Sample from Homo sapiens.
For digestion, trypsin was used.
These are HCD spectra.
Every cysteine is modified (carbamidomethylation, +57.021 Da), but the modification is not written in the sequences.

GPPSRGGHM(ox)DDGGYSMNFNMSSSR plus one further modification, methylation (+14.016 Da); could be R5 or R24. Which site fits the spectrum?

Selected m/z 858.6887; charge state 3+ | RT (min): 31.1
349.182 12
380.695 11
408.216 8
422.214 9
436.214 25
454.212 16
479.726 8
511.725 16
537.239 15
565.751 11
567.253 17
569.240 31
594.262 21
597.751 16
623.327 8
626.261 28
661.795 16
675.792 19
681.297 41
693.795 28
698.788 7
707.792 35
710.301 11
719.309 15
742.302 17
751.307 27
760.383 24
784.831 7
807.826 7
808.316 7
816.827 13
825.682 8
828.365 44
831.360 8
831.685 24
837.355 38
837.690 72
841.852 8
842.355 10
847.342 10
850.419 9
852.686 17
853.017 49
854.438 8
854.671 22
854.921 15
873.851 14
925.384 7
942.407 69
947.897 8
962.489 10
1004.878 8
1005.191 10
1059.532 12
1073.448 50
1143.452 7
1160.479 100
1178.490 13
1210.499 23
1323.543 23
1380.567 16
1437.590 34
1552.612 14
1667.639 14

What is seen for y8 at 942.407, y9 at 1073.448 and y10 at 1160.479 fits R5 and does not fit R24. Modified at R5: GPPSR(me)GGHM(ox)DDGGYSMNFNMSSSR.

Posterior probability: 99%
Fragment assignments:
- y3, 349.182
- y4, 436.214
- y5, 567.253
- y6, 681.297
- y7, 828.365
- y8, 942.407
- y9, 1073.448
- y10, 1160.479
- y11, 1323.543
- y12, 1380.567
- y13, 1437.590
- y14, 1552.612
- y15, 1667.639
- y18++, 1004.878
- y22++, 1210.499
- b7, 623.327
- b8, 760.383
- b8++, 380.695
- b9++, 454.212
- b10++, 511.725
- b11++, 569.240
- b12++, 597.751
- b13++, 626.261
- b14++, 707.792
- b15++, 751.307
- b16++, 816.827
- b17++, 873.851
- y8-NH3, 925.384
- y10-NH3, 1143.452
- y22-CH4SO++, 1178.490
- b14-H2O++, 698.788
- b15-H2O++, 742.302
- b16-H2O++, 807.826
- b16-NH3++, 808.316
- precursor-CH4SO+++, 837.355
- precursor-H2O+++, 852.686
- precursor-NH3+++, 853.017
- precursor-CH4SO+++ 13C, 837.690